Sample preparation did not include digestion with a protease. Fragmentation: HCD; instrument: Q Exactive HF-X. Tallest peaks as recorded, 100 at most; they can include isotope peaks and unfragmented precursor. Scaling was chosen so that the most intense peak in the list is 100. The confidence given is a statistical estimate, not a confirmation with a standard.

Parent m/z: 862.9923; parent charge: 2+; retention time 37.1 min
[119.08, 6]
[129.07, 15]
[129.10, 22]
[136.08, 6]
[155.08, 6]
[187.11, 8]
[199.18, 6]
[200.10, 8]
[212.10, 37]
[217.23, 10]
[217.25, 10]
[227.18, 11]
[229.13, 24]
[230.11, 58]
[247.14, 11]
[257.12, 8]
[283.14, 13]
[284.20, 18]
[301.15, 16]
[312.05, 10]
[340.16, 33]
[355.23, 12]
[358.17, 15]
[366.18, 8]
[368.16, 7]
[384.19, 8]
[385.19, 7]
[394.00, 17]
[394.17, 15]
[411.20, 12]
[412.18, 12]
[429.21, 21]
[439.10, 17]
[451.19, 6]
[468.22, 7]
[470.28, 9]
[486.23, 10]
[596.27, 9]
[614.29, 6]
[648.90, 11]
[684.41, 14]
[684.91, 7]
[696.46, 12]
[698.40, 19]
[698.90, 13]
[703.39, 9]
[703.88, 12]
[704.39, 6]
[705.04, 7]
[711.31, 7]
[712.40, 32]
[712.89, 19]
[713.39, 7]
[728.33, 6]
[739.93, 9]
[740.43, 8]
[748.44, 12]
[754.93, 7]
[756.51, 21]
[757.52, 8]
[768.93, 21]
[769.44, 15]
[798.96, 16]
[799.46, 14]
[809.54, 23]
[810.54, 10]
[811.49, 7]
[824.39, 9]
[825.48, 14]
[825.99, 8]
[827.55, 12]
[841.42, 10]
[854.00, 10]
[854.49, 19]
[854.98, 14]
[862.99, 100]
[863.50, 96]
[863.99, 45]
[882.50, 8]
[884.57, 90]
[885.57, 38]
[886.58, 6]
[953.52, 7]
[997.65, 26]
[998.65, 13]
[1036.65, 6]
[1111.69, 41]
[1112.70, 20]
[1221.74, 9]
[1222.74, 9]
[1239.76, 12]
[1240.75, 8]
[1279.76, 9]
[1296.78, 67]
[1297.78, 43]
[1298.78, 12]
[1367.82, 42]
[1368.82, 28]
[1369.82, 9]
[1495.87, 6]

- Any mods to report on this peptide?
  No, none.

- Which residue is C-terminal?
  Residue: glycine (G).

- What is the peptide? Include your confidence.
  GATQAGQNIGAGRKILLG (confidence 99%)

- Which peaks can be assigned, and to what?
  precursor++ 862.99
y9 884.57
y13 1296.78
b3 230.11
y13 isotope 1297.78
y14 1367.82
y11 1111.69
y9 isotope 885.57
b3-H2O 212.10
b4-H2O 340.16
b15++ 712.40
y14 isotope 1368.82
y10 997.65
y7 756.51
b5 429.21
b16++ 768.93
y11 isotope 1112.70
b15++ isotope 712.89
precursor-NH3++ 854.49
y3-H2O 284.20
y16++ 798.96
internal-ATQ 301.15
b16++ isotope 769.44
b2 129.07
b4 358.17
y14++ 684.41
precursor-NH3++ isotope 854.98
y16++ isotope 799.46
b17++ 825.48
internal-ATQ-H2O 283.14
y10 isotope 998.65
b15-NH3++ 703.88
y8 827.55
y13 2nd isotope 1298.78
y12 1239.76
b5-NH3 412.18
y15++ 748.44
b5-H2O 411.20
internal-IL 227.18
y13++ 648.90
b6 486.23
precursor-H2O++ 854.00
b9 841.42
b15-H2O++ 703.39
y12-NH3 1222.74
y14 2nd isotope 1369.82
y15-NH3++ 739.93
y13-NH3 1279.76
b9-NH3 824.39
b7-H2O 596.27
y12 isotope 1240.75
internal-QA 200.10
y7 isotope 757.52
internal-QAG 257.12
b17++ isotope 825.99
b6-H2O 468.22
internal-QAGQ 385.19
y14++ isotope 684.91
b8-NH3 711.31
b15-NH3++ isotope 704.39
b7 614.29
b8 728.33
y9 2nd isotope 886.58
y15 1495.87
internal-IL-CO 199.18

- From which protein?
  Transgelin (HERILL_LOCUS10570, A0A7R8UVJ0), residues 166 to 183 (shared; other genes: 1).

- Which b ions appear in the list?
  b2, b3, b4, b5, b6, b7, b8, b9, b15, b16 and b17.

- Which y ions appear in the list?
  y7, y8, y9, y10, y11, y12, y13, y14, y15 and y16.

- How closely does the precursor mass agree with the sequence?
  Calculation gives m/z 862.9919, hence an error of +0.4 ppm.